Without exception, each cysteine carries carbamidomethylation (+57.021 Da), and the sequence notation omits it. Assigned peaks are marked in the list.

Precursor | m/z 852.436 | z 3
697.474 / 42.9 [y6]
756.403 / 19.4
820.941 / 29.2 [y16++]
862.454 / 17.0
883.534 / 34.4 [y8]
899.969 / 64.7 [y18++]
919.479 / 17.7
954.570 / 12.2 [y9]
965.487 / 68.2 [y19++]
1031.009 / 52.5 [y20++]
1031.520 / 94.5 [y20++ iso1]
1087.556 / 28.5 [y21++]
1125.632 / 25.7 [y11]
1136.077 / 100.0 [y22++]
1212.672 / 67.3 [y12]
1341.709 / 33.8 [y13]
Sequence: GINPIMMSAGELESGNAGEPAKLIR (99%)
Bond coverage: 12 of 24 | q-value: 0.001 | Stretches of unproven order: G1-N3, S8-A9, G10-L12, G15-N16, G18-E19, P20-R25

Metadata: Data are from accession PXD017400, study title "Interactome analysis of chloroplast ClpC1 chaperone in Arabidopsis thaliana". Taxonomy: Arabidopsis thaliana. Experimental condition: material: rosette leaf, StrepTactin affinity eluate. Digestion protease: trypsin. Mass spectrometer: Q Exactive.